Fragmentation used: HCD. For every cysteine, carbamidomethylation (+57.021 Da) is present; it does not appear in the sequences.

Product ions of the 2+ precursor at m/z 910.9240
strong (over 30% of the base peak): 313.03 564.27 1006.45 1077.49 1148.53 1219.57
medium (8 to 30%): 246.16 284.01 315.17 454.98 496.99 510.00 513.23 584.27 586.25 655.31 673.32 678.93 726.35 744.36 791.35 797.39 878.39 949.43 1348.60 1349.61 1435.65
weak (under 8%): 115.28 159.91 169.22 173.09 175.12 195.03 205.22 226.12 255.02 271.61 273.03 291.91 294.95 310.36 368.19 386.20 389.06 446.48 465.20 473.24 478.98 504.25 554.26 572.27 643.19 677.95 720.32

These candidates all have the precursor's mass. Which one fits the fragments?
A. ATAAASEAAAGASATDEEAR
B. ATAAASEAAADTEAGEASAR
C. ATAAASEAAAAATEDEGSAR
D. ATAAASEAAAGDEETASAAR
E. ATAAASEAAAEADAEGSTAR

A.

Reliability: 0.99
Peak identities: [(175.12, "y1"), (246.16, "y2"), (504.25, "y4"), (720.32, "y6"), (791.35, "y7"), (878.39, "y8"), (949.43, "y9"), (1006.45, "y10"), (1077.49, "y11"), (1148.53, "y12"), (1219.57, "y13"), (1348.60, "y14"), (1435.65, "y15"), (173.09, "b2"), (315.17, "b4"), (386.20, "b5"), (473.24, "b6"), (673.32, "b8"), (744.36, "b9"), (226.12, "b3-H2O"), (368.19, "b5-H2O"), (584.27, "b7-H2O"), (655.31, "b8-H2O"), (726.35, "b9-H2O"), (797.39, "b10-H2O")]